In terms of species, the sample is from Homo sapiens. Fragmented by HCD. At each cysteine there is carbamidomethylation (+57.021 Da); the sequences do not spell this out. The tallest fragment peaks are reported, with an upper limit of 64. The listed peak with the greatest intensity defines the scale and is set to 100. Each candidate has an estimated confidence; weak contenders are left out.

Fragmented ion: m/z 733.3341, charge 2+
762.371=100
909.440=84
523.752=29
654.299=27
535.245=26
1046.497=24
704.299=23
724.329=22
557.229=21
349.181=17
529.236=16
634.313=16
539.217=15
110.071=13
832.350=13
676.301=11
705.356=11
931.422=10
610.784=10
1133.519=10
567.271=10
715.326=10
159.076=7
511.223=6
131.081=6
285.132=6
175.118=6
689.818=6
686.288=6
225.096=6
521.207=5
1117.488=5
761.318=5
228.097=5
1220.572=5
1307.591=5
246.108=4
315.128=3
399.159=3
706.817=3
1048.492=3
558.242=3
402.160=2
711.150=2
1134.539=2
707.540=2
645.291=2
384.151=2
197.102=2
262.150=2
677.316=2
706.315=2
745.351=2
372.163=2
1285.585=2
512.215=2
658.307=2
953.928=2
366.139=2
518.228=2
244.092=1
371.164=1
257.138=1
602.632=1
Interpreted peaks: 762.371 [y8] | 909.440 [y9] | 523.752 [y10^2+] | 654.299 [y13^2+] | 535.245 [y5] | 1046.497 [y10] | 704.299 [b7] | 724.329 [parent-H2O^2+] | 557.229 [b6] | 349.181 [y3] | 529.236 [a6] | 634.313 [y6] | 539.217 [b6-H2O] | 110.071 [imm. H] | 832.350 [b9] | 676.301 [a7] | 705.356 [y7] | 931.422 [b10] | 610.784 [y12^2+] | 1133.519 [y11] | 567.271 [y11^2+] | 159.076 [b2] | 131.081 [a2] | 285.132 [internal HF] | 175.118 [y1] | 689.818 [y14^2+] | 686.288 [b7-H2O] | 225.096 [internal SH] | 1117.488 [b12] | 761.318 [b8] | 228.097 [b3-H2O] | 1307.591 [y13] | 246.108 [b3] | 315.128 [b4-H2O] | 399.159 [internal SSSH] | 402.160 [b5-H2O] | 645.291 [y13-H2O^2+] | 197.102 [internal SH-CO] | 262.150 [y2] | 745.351 [y8-NH3] | 372.163 [internal SHF] | 257.138 [internal HF-CO]
Possible sequences:
1. SASSSHFGAVGESSR 0.99
Modified residues: none; Error: -3.9 ppm; Matched intensity: 91%; Bond coverage: 13 of 14; Source protein: Homeobox protein Hox-B5 (HOXB5, P09067); Neutral mass: 1464.654 Da; Order not shown by the fragments: G11-E12